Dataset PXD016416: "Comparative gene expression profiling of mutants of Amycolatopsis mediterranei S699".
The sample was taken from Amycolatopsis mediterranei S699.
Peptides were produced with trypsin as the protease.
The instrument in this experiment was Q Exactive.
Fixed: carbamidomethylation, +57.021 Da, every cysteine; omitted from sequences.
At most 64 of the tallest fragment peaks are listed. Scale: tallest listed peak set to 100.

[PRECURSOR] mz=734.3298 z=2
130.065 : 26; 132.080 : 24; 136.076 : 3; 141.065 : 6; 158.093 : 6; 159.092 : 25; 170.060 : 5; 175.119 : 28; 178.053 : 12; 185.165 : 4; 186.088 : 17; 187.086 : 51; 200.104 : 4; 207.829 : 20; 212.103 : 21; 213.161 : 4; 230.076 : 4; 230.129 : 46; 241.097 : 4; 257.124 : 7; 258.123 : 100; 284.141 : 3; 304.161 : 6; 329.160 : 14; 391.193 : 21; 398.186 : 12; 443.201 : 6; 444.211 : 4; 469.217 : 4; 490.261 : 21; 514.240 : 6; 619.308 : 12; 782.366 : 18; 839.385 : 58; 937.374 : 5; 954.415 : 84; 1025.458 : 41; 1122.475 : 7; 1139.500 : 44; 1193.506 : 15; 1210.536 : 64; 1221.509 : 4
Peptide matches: {"AWANAN(deam)GYEVSER": "high"}
Mods: deamidation on N6 | Chemical formula: C63H90N18O23 | Matched intensity: 75% | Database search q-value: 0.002 | Observed mass: 1466.645 Da | Order taken from the database: A1-W2
Interpreted peaks: 258.123 is b2 | 954.415 is y8 | 1210.536 is y11 | 839.385 is y7 | 230.129 is a2 | 1139.500 is y10 | 1025.458 is y9 | 175.119 is y1 | 159.092 is immonium W | 391.193 is y3 | 490.261 is y4 | 782.366 is y6 | 186.088 is int. AN | 1193.506 is y11-NH3 | 329.160 is b3 | 619.308 is y5 | 257.124 is int. ANA | 1122.475 is y10-NH3 | 443.201 is b4 | 158.093 is y1-NH3 | 514.240 is b5 | 304.161 is y2 | 136.076 is immonium Y